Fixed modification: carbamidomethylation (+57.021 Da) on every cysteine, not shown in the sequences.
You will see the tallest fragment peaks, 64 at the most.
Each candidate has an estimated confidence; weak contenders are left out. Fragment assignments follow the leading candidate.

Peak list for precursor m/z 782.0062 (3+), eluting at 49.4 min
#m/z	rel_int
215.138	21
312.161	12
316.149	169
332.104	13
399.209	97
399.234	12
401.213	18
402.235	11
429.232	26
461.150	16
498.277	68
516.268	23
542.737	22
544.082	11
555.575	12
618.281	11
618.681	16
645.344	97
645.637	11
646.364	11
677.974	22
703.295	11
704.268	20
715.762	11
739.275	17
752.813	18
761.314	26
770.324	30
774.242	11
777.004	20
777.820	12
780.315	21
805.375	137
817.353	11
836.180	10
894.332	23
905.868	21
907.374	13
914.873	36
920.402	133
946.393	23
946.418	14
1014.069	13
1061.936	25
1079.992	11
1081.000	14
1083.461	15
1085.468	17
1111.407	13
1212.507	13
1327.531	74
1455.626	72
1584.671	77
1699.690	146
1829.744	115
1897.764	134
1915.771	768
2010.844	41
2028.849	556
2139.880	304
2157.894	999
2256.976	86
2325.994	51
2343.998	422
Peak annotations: b3+ at 316.149; y3+ at 399.209; b4+ at 429.232; int(SEDE) at 461.150; y4+ at 498.277; b5+ at 516.268; y5+ at 645.344; b13-H2O++ at 761.314; b13++ at 770.324; y6+ at 805.375; y14-H2O++ at 905.868; y14++ at 914.873; y7+ at 920.402; y8+ at 1083.461; y9+ at 1212.507; y10+ at 1327.531; y11+ at 1455.626; y12+ at 1584.671; y15-H2O+ at 1897.764; y15+ at 1915.771; y16-H2O+ at 2010.844; y16+ at 2028.849; y17-H2O+ at 2139.880; y17+ at 2157.894; y18+ at 2256.976; p+ at 2343.998
ID: SVEISEDEKDEYDCFVSHR 0.99
Modifications: only the fixed ones | Elemental formula: C98H146N26O39S | Intensity explained: 84% | Order not fixed by the main ion series: E6-D7, S17-R19

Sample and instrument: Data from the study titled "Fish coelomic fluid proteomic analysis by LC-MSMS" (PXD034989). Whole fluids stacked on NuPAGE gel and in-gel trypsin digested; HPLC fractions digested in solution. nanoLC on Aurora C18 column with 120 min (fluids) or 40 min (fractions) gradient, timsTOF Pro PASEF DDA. Enzyme used for proteolysis: trypsin. Instrument of acquisition: timsTOF Pro.